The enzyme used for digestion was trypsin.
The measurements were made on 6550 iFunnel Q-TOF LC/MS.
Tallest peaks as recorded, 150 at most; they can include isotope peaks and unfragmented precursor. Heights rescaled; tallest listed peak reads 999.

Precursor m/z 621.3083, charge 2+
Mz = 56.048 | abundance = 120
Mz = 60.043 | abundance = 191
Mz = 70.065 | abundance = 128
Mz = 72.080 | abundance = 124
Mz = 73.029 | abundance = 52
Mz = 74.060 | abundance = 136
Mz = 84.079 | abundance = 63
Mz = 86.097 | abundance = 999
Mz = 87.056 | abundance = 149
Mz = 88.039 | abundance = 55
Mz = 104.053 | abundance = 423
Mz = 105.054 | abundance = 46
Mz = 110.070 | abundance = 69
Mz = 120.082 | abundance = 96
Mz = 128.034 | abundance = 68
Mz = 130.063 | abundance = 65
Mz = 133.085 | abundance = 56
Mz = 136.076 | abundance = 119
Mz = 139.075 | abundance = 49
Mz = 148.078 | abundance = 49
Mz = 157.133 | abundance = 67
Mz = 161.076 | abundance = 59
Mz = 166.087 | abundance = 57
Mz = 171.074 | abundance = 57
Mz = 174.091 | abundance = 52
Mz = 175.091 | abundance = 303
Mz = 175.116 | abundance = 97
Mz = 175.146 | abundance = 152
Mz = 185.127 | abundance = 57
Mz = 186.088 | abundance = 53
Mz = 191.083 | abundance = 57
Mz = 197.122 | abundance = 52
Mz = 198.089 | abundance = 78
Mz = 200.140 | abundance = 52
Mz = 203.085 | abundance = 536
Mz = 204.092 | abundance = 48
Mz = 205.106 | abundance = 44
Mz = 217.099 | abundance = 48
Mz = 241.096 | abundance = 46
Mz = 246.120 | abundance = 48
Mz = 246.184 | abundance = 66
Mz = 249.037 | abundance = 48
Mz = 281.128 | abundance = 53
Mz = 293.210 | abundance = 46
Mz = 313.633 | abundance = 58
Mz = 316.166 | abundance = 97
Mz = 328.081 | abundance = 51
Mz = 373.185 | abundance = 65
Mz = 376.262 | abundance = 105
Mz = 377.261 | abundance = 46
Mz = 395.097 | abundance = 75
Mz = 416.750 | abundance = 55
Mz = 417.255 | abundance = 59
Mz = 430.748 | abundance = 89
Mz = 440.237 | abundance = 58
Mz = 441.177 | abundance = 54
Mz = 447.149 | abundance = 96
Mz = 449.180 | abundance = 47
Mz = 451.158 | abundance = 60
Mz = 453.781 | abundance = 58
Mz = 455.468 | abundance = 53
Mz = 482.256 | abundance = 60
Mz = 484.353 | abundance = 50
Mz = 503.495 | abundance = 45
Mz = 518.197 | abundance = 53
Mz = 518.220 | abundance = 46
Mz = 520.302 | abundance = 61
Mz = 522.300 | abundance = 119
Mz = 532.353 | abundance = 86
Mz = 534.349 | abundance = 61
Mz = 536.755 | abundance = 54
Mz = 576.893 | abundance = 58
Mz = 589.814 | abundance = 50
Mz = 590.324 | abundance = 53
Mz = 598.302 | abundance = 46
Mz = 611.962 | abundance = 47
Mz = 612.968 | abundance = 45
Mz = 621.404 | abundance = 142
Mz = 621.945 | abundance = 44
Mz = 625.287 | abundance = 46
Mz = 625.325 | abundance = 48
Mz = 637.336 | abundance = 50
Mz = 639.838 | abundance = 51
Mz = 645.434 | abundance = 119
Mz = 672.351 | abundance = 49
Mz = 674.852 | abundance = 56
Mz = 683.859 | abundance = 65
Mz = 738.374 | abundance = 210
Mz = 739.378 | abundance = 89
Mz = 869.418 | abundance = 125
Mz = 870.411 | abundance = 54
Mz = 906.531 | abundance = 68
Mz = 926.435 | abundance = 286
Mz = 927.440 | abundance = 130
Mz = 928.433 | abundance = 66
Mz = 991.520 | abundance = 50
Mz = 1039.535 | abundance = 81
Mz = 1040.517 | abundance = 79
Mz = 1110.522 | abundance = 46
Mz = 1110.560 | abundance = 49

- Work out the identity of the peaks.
  y1+ +R = 175.116 | y4+ +LFS = 522.300 | y5+ +D = 637.336 | y6+ +T = 738.374 | y7+ +M = 869.418 | y8+ +G = 926.435 | y9+ +L = 1039.535 | y10+ +A = 1110.560 | b2+ +MA = 203.085 | b3+ +L = 316.166 | b4+ +G = 373.185 | a2+ = 175.091 | int(AL-CO) = 157.133 | int(AL) = 185.127 | imm S = 60.043 | imm T = 74.060 | imm L/I = 86.097 | imm D = 88.039 | imm M = 104.053 | imm F = 120.082 | y6+ isotope = 739.378 | y8+ isotope = 927.440

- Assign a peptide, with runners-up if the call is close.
  1) MALGMTDLFSR, 0.90

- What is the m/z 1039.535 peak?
  m/z 1039.535 corresponds to y9+, i.e. the last 9 residues (LGMTDLFSR), charge 1+.

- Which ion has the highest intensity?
  The peak at m/z 86.097 is assigned to imm L/I, which represents the immonium ion of leucine or isoleucine.